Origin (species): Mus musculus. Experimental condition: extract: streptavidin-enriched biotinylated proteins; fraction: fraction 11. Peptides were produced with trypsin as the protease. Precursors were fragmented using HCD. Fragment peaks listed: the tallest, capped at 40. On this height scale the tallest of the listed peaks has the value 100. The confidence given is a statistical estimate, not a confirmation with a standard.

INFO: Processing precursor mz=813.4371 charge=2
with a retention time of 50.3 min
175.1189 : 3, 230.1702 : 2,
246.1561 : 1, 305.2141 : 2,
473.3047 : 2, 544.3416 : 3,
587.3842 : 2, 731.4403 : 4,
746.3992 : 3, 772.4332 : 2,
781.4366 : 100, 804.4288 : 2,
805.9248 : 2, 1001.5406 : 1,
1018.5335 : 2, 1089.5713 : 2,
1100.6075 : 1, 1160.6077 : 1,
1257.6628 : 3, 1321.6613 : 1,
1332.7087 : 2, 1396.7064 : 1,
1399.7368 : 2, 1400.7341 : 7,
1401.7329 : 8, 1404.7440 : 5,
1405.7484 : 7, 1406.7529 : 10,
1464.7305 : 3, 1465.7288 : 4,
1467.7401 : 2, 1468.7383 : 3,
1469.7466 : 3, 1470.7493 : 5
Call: (+304.21)-PAAC(+57.02)TM(+15.99)LVSSLR [low, 55%]
Precursor neutral mass: 1624.860 Da
Peak annotations: 175.12 = y1, 305.21 = intact tag, 473.30 = b2, 544.34 = b3, 781.44 = prec-CH4SO²⁺, 804.43 = prec-H2O²⁺, 1001.54 = b7-CH4SO, 1018.53 = y9-CH4SO, 1089.57 = y10-CH4SO, 1100.61 = b8-CH4SO, 1160.61 = y11-CH4SO